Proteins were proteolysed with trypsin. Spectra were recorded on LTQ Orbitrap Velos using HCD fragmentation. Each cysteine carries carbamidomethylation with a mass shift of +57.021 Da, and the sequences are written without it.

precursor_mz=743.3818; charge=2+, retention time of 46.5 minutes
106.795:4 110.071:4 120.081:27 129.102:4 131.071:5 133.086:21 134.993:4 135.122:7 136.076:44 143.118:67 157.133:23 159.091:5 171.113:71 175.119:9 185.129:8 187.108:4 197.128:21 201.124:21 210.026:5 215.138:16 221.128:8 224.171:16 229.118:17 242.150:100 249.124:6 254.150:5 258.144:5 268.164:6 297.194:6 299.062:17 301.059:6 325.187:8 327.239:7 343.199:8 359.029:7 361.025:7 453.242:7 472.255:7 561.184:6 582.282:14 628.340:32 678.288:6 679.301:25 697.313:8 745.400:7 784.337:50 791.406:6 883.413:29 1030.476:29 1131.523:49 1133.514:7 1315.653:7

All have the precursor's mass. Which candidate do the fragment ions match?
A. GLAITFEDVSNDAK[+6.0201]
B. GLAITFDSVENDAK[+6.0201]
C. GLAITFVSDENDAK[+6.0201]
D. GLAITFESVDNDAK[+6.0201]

Pick C, GLAITFVSDENDAK[+6.0201]. The b and y ions that match come to 8 for A, 9 for B, 11 for C and 8 for D.

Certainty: confident
Peak labels: 120.081 (Imm-F), 135.122 (y1-H2O), 143.118 (a2), 157.133 (LA-CO internal), 171.113 (b2), 185.129 (LA internal), 187.108 (VS internal), 197.128 (IT-H2O internal), 215.138 (IT internal), 221.128 (TF-CO internal), 224.171 (y2), 242.150 (b3), 249.124 (TF internal), 453.242 (y4), 582.282 (y5), 679.301 (y6-H2O), 697.313 (y6), 784.337 (y7), 883.413 (y8), 1030.476 (y9), 1131.523 (y10), 1315.653 (y12)